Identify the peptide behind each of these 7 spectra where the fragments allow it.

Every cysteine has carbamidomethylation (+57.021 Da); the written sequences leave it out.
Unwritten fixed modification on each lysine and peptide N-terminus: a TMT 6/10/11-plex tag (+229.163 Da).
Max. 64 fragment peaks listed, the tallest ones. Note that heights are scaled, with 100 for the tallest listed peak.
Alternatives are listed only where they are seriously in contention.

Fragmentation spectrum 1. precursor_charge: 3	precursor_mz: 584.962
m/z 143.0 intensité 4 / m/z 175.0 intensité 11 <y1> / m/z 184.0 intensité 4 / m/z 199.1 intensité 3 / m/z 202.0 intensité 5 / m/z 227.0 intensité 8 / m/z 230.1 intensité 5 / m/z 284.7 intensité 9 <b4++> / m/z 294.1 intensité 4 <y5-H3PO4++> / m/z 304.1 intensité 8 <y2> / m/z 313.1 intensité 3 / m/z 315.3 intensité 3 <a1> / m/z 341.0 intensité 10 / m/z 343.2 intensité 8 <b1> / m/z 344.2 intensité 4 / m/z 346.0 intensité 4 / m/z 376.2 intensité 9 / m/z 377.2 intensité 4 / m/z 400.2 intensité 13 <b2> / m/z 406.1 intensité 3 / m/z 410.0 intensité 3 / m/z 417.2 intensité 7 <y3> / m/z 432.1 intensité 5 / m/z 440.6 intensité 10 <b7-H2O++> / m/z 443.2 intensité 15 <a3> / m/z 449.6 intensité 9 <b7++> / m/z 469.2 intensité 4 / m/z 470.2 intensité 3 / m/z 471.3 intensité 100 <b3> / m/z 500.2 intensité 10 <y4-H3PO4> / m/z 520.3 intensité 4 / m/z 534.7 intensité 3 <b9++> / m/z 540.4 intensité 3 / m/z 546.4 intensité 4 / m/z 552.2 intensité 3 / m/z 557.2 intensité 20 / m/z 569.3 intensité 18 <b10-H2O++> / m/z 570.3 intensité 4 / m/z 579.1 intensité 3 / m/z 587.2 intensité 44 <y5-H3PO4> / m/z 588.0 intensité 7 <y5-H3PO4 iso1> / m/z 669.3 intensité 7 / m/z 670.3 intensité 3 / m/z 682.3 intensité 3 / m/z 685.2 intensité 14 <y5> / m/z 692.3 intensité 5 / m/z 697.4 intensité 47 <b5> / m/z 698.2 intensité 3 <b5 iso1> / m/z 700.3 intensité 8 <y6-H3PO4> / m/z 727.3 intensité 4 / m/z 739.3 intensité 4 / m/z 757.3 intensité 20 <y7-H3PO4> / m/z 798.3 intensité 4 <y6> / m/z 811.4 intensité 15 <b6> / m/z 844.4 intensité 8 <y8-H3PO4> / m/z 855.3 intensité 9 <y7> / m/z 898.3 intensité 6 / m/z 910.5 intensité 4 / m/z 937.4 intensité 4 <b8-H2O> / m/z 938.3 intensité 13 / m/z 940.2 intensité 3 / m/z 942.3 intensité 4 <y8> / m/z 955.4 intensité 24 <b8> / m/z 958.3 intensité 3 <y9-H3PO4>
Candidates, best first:
1) LGAPENSGIST[Phospho]LER, probability 75%
2) LGAPENSGIS[Phospho]TLER, probability 20%
Too few site-determining ions to place the modification firmly.
From protein: FERM, ARHGEF and pleckstrin domain-containing protein 1 (FARP1, Q9Y4F1)

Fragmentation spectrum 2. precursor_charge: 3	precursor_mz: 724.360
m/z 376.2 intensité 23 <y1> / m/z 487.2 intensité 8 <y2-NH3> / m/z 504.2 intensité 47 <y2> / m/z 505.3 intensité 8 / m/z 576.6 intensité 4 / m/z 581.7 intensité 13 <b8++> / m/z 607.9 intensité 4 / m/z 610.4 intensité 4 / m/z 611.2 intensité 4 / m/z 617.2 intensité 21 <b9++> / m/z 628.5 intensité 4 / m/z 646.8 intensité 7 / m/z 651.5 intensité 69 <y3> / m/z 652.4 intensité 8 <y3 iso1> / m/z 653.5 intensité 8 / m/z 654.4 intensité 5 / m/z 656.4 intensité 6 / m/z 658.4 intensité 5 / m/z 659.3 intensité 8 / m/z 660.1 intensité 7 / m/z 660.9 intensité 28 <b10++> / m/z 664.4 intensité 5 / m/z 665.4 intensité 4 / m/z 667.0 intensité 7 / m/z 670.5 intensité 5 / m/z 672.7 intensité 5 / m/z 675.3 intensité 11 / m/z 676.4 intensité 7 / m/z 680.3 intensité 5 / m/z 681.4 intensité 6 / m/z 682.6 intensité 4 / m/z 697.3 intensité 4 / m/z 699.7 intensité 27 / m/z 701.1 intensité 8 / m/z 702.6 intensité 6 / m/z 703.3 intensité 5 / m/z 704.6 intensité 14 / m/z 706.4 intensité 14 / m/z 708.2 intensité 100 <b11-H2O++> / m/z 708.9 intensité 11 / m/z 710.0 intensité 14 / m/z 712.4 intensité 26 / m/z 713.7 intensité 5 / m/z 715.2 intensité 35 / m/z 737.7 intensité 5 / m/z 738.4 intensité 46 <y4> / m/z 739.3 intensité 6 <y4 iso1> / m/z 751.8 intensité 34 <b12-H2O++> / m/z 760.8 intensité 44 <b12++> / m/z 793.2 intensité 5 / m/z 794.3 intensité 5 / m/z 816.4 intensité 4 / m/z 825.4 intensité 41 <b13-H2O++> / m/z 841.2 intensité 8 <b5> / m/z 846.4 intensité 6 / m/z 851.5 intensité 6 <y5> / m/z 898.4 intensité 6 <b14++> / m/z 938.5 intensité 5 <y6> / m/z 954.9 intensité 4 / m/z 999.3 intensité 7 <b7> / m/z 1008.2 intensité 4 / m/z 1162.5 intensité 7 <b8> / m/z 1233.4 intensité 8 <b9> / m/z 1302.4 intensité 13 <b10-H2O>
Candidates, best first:
1) SS[Phospho]EDLSAYASISFQK, probability 50%
2) SSEDLS[Phospho]AYASISFQK, probability 30%
3) S[Phospho]SEDLSAYASISFQK, probability 15%
Too few site-determining ions to place the modification firmly.
From protein: Insulin receptor substrate 1 (IRS1, P35568)

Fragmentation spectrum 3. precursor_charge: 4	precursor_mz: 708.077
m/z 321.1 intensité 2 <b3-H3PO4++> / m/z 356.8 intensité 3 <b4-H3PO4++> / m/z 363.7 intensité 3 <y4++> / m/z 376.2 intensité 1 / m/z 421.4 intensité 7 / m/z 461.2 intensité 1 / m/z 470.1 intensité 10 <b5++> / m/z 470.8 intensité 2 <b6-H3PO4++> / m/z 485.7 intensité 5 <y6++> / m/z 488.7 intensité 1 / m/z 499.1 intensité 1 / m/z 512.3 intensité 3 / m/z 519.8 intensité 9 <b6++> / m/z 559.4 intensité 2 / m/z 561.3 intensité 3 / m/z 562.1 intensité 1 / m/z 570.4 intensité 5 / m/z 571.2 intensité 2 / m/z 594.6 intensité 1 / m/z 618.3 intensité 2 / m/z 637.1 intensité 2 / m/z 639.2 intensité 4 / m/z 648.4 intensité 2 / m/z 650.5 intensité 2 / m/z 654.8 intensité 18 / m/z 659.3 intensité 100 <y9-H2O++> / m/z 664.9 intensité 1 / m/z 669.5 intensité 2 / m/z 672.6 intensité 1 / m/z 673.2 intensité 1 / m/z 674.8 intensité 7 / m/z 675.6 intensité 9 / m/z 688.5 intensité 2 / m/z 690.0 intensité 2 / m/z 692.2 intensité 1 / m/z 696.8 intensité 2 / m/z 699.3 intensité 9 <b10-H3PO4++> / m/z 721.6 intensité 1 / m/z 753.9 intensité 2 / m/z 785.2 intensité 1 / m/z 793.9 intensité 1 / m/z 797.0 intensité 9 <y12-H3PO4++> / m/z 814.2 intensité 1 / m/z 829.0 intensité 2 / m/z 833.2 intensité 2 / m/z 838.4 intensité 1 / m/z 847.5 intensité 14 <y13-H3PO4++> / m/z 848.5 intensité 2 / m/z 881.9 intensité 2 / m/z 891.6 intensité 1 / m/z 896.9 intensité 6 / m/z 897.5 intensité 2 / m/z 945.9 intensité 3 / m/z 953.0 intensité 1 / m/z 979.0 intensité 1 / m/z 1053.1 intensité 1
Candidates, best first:
1) RWS[Phospho]AEVTSS[Phospho]TYSDEDRPPK, probability 40%
2) RWS[Phospho]AEVT[Phospho]SSTYSDEDRPPK, probability 20%
3) RWS[Phospho]AEVTS[Phospho]STYSDEDRPPK, probability 20%
4) RWS[Phospho]AEVTSSTYS[Phospho]DEDRPPK, probability 5%
Too few site-determining ions to place the modification firmly.
From protein: ERBB receptor feedback inhibitor 1 (ERRFI1, Q9UJM3)

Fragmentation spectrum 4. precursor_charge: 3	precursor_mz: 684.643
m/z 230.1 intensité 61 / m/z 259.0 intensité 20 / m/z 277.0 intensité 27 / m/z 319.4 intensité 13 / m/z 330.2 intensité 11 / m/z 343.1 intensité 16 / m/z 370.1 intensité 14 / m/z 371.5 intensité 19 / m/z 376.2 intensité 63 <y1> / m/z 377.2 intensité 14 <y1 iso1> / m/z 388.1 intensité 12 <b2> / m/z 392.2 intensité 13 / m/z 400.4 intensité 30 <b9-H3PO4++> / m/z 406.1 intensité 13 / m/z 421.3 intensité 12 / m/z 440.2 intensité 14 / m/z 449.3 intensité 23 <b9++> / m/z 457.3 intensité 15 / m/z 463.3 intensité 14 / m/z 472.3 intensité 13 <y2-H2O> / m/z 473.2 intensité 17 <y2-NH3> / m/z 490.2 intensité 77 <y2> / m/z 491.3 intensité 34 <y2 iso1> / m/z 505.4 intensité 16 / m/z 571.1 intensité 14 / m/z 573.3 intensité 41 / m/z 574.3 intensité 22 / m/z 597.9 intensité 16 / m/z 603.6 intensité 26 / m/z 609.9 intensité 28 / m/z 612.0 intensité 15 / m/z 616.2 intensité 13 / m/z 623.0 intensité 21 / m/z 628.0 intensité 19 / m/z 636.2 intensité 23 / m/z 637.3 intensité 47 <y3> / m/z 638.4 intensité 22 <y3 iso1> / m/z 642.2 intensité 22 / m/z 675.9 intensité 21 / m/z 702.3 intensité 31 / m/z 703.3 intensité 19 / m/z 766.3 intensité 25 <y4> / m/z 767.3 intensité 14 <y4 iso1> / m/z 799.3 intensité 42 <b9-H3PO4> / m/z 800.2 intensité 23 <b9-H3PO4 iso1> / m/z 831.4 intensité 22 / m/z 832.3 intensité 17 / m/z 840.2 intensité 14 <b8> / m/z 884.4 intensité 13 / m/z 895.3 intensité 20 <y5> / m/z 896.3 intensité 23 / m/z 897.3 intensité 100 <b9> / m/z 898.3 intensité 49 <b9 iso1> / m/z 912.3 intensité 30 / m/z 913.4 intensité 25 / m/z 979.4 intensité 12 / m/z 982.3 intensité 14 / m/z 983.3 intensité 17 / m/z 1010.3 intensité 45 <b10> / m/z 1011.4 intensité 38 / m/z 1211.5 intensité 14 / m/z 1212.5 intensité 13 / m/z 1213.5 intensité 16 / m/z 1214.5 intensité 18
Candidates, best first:
1) ASS[Phospho]GGGGGGLM[Oxidation]EEM[Oxidation]NK, probability 80%
2) AS[Phospho]SGGGGGGLM[Oxidation]EEM[Oxidation]NK, probability 20%
Too few site-determining ions to place the modification firmly.
From protein: Ena/VASP-like protein (EVL, Q9UI08)

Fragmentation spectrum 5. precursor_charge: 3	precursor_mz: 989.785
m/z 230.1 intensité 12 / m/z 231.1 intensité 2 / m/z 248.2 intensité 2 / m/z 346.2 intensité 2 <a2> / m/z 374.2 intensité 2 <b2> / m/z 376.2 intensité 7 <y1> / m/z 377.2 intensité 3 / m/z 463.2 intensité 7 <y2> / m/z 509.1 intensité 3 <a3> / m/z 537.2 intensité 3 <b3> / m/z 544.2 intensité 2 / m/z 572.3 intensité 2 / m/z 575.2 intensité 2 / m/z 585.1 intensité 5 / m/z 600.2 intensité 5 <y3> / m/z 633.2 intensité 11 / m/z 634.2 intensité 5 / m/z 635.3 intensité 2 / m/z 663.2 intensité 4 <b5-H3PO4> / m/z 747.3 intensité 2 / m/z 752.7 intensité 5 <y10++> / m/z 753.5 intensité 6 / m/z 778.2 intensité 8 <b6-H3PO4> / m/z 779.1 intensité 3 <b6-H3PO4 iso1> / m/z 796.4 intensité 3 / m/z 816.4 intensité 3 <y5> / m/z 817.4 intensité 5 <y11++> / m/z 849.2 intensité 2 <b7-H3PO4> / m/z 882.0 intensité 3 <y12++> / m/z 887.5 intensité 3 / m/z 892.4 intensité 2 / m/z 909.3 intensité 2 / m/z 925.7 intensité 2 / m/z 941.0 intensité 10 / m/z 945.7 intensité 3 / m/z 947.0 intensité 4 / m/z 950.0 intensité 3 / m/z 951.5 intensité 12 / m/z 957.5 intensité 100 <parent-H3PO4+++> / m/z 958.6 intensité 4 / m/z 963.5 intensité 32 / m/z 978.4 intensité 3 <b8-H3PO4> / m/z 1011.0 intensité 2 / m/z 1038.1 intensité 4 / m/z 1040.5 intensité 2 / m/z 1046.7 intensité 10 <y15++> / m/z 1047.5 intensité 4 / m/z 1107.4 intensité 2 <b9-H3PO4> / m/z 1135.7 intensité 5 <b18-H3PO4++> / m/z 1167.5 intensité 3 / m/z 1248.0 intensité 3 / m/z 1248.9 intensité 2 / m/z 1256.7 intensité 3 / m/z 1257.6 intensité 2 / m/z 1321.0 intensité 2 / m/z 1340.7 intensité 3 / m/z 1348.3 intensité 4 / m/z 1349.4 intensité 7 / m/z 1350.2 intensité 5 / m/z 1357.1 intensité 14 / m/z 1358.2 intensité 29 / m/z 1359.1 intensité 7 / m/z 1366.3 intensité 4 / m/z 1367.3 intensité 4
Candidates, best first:
1) GSYGS[Phospho]DAEEEEYRQQLSEHSK, probability 98%
Chemical formula: C116[13C]8H190N31[15N]2O49P
From protein: Tight junction protein 2 (TJP2, Q9UDY2)
Order not shown by the fragments: G1-S2, G4-D6, A7-E9, Y12-L16, S17-E18

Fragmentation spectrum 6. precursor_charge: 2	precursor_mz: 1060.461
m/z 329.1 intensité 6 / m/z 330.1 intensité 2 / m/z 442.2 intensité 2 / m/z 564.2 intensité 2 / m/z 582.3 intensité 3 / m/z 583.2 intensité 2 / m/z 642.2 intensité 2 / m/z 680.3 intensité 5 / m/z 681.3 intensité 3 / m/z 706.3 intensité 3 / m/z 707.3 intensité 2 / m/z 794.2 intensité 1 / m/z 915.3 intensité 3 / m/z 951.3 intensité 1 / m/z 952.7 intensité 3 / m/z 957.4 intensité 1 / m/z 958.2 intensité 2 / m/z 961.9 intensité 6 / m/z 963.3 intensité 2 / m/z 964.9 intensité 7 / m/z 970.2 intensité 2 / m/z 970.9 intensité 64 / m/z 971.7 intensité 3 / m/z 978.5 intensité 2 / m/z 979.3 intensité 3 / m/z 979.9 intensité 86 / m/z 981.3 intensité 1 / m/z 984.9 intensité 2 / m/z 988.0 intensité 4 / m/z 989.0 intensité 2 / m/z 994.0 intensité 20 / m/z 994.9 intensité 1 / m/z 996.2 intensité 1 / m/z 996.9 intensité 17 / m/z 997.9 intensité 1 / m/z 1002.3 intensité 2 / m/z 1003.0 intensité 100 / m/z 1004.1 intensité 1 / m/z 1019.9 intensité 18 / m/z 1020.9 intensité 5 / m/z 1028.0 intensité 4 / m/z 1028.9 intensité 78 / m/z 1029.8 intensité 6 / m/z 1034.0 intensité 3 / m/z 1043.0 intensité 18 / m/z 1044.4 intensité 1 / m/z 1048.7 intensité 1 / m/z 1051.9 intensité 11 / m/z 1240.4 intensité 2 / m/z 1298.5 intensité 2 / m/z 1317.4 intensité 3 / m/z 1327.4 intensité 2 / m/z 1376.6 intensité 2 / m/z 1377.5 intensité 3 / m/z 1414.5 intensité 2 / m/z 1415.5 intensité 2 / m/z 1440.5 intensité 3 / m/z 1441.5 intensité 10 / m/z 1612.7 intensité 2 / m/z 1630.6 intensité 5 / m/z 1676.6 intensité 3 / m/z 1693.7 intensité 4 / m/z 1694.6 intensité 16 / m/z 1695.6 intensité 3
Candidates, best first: unassigned

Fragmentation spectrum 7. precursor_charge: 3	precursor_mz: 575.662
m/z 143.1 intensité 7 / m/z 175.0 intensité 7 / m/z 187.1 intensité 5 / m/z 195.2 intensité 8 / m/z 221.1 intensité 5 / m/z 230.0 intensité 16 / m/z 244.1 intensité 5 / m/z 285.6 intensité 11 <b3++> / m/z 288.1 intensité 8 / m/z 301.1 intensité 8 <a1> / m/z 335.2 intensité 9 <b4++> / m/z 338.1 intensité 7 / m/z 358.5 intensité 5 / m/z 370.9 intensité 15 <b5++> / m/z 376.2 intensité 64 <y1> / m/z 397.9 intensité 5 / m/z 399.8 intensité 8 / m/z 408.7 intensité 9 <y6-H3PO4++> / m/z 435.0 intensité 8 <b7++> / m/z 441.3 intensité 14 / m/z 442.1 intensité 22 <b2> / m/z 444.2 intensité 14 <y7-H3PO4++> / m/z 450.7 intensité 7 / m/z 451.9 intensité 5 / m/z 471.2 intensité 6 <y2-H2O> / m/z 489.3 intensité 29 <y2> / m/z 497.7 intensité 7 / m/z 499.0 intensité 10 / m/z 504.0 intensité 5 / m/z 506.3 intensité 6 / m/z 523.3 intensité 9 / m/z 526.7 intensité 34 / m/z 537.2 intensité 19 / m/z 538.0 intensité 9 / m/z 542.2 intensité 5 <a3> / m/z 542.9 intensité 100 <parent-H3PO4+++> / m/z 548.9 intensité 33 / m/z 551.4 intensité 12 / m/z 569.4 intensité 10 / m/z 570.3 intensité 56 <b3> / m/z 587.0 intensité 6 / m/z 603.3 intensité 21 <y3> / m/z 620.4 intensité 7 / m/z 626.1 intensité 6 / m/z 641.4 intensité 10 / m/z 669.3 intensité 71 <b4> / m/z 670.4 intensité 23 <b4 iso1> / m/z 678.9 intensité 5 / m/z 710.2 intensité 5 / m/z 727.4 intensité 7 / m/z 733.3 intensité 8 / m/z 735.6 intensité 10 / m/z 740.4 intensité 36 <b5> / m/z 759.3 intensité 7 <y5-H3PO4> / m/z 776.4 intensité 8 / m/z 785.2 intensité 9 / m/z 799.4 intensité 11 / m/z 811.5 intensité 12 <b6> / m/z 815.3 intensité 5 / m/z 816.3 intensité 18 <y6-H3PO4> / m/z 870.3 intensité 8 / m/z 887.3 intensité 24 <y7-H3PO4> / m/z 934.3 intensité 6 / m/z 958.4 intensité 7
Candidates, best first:
1) VIQVAAGSS[Phospho]NLK, probability 60%
2) VIQVAAGS[Phospho]SNLK, probability 40%
Too few site-determining ions to place the modification firmly.
From protein: Aldehyde dehydrogenase, mitochondrial (ALDH2, P05091)

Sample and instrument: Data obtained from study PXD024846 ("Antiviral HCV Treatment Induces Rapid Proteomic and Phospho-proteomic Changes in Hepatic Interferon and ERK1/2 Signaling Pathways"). Organism of origin: Homo sapiens. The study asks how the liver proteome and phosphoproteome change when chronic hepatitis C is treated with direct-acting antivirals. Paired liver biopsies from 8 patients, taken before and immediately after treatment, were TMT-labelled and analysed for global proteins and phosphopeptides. These spectra were measured on Orbitrap Fusion. The fragment scans are low resolution (about ±0.5 m/z).